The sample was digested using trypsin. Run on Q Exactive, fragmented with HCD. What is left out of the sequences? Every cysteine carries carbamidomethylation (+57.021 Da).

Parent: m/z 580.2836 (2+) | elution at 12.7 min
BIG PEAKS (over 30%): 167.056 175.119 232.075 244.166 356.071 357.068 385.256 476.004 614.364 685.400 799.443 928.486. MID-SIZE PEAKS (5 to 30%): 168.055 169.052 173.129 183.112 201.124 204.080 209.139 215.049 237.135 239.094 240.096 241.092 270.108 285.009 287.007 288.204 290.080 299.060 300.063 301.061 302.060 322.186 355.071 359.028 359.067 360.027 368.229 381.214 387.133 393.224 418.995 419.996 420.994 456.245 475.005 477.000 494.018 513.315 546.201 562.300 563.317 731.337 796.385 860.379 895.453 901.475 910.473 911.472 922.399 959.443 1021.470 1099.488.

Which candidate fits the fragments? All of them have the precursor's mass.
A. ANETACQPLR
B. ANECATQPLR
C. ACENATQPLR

Option C. Looking at matched b and y ions, we get 4 for A, 7 for B and 10 for C.

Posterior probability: 90%
Peak identities:
928.49	y8
799.44	y7
385.26	y3
614.36	y5
232.08	b2
685.40	y6
175.12	y1
204.08	a2
513.32	y4
910.47	y8-H2O
288.20	y2
546.20	b5
368.23	y3-NH3